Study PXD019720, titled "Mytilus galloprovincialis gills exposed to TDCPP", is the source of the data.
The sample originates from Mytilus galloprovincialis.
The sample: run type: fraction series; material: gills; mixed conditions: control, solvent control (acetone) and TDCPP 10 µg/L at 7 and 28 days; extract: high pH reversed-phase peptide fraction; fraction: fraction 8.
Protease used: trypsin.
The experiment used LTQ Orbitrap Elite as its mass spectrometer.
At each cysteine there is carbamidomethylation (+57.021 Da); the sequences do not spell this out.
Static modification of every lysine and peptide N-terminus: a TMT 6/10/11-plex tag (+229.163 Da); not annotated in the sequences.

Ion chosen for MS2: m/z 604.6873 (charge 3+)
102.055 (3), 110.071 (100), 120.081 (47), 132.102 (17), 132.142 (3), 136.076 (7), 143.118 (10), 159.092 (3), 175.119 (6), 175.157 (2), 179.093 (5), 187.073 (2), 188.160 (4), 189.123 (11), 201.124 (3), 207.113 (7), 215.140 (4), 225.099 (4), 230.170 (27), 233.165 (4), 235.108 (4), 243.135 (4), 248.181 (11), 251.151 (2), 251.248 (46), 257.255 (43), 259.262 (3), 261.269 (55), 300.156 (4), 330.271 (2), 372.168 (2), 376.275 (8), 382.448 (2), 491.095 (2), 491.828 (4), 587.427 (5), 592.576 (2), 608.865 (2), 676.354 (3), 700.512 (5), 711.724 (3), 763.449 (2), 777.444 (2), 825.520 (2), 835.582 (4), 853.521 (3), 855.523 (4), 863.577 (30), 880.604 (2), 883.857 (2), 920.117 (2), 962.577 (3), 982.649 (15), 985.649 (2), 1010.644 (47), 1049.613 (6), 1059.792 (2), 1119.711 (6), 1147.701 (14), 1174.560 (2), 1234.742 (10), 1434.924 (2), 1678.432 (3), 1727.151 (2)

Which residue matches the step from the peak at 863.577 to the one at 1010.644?
Between the peaks lies a gap of 147.067, matching phenylalanine (F), for which the residue mass is 147.068.

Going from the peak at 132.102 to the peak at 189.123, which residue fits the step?
Peak-to-peak difference 57.021; matches glycine (G), residue mass 57.021.

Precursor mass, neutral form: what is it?
From (m/z − 1.00728) × 3 we get 1811.040 Da.

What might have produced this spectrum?
  KLYFHSFLEGL (confidence 0.99)

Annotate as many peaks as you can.
imm. E	102.055
imm. H	110.071
imm. F	120.081
y1	132.102
imm. Y	136.076
int. EG	187.073
y2	189.123
int. SF-28	207.113
int. LE-28	215.140
int. HS	225.099
cleaved tag	230.170
int. SF	235.108
int. LE	243.135
y3-18	300.156
int. FHS	372.168
b1	587.427
b6-18^2+	608.865
b2	700.512
a3	835.582
b3	863.577
a4	982.649
b4	1010.644
a5	1119.711
b5	1147.701
b6	1234.742

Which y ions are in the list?
y1 and y2.

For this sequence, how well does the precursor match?
The expected m/z is 604.6869, making the error +0.7 ppm.

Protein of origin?
Uncharacterized protein (MGAL_10B005902, A0A8B6GYD3), residues 987 to 997.